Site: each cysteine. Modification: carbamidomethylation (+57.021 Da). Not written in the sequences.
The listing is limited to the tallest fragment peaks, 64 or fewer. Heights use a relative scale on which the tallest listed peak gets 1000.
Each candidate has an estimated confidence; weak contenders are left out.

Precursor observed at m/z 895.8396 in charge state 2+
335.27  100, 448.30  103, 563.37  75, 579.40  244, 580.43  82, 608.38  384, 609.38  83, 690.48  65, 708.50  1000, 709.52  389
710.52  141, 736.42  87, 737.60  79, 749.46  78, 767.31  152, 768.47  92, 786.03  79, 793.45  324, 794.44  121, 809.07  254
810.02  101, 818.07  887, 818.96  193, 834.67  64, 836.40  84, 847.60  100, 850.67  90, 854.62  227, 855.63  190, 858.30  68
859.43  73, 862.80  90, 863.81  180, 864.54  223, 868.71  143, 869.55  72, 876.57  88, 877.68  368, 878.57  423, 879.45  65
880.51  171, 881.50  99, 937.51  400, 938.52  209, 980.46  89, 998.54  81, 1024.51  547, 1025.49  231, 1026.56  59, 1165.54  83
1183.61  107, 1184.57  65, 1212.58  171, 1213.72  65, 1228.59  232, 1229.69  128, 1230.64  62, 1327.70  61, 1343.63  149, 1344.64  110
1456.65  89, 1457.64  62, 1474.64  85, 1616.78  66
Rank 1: GVCM(ox)DGMSGSGQCLCR
Chance of being right: 55%
Runners-up: GVCMDGM(ox)SGSGQCLCR [40%]
The doubt is over which residue is modified.
Protein match: Stabilin-1 (STAB1, Q9NY15)
Ions assigned for the first candidate: {"335.27": "y2", "448.30": "y3", "608.38": "y4", "736.42": "y5", "793.45": "y6", "880.51": "y7", "937.51": "y8", "1024.51": "y9", "1212.58": "y11", "1327.70": "y12", "1474.64": "y13", "818.07": "y14++", "579.40": "b5", "767.31": "b7", "998.54": "b10", "1183.61": "b12", "1343.63": "b13", "1456.65": "b14", "749.46": "b7-H2O", "836.40": "b8-H2O", "980.46": "b10-H2O", "1165.54": "b12-H2O", "580.43": "b5 isotope", "609.38": "y4 isotope", "768.47": "b7 isotope", "794.44": "y6 isotope", "881.50": "y7 isotope", "938.52": "y8 isotope", "1025.49": "y9 isotope", "1184.57": "b12 isotope", "1213.72": "y11 isotope", "1344.64": "b13 isotope"}

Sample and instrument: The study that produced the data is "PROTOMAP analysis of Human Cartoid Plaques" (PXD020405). Sampled organism(s): Homo sapiens. Sample conditions: material: carotid atherosclerotic plaque tissue; clinical group: carotid atherosclerosis; method: SDS-PAGE in-gel tryptic digest, label-free LC-MS/MS; fraction: gel band 4. The sample was digested using trypsin. Precursors were fragmented using CID. Fragment tolerance: 0.5 m/z.